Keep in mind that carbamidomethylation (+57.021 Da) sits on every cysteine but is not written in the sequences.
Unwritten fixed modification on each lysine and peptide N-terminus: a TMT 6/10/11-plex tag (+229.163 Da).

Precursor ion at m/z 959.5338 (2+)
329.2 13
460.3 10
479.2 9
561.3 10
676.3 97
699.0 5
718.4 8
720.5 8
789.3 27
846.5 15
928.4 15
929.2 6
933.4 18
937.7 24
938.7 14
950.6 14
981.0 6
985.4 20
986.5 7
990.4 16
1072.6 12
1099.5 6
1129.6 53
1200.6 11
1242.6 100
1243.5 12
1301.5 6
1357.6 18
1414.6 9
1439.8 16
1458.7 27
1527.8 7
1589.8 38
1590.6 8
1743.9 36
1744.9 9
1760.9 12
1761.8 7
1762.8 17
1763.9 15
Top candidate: VMTDLGSGPITLLTDR
Match probability: 99%
Mods: only the fixed ones
Formula: C80[13C]4H145N20[15N]O27S
Calculated mass: 1917.0444 Da
Error: +4.5 ppm
Backbone bonds with an ion: 13 of 15
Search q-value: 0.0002
Protein match: Laminin subunit alpha-1 (LAMA1, P25391)
Precursor neutral mass: 1917.053 Da
Interpreted peaks: b1 329.2; b2 460.3; b3 561.3; b4 676.3; y6 718.4; b5 789.3; b6 846.5; y8 928.4; y8 13C 929.2; b7 933.4; parent-H2O++ 950.6; y9 985.4; y9 13C 986.5; b8 990.4; y10 1072.6; y11 1129.6; b10 1200.6; y12 1242.6; y12 13C 1243.5; b11 1301.5; y13 1357.6; b12 1414.6; y14 1458.7; b13 1527.8; y15 1589.8; y15 13C 1590.6; b15 1743.9; b15 13C 1744.9

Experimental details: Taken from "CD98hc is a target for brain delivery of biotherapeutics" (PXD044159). Species: Homo sapiens. Digested with trypsin. Run on Orbitrap Fusion, fragmented with CID. Fragment m/z values are accurate only to about 0.5.